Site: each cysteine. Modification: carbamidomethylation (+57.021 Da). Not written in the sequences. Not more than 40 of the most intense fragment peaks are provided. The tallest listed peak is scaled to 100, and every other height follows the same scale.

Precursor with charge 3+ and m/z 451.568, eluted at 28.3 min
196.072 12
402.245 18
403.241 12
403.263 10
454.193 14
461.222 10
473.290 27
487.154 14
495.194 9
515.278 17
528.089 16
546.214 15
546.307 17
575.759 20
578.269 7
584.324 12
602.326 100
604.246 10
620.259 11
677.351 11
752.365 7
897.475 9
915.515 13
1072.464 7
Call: NEGHTVIEAINR
Conf.: probable
Modified residues: none
Calculated mass: 1351.6844 Da
Intensity explained: 47%
Bond coverage: 4 of 11
Stretches of unproven order: N1-H4, T5-I7, I10-R12
Fragment matches: y3 at 402.25, y4 at 473.29, y10-H2O 2+ at 546.31, y5-H2O at 584.32, y5 at 602.33, y8 at 915.52

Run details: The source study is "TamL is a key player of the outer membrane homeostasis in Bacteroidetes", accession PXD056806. Source species: Flavobacterium johnsoniae. Sample conditions: medium: CYE medium. The protein sample was treated with trypsin for digestion. The spectra were recorded on timsTOF Pro.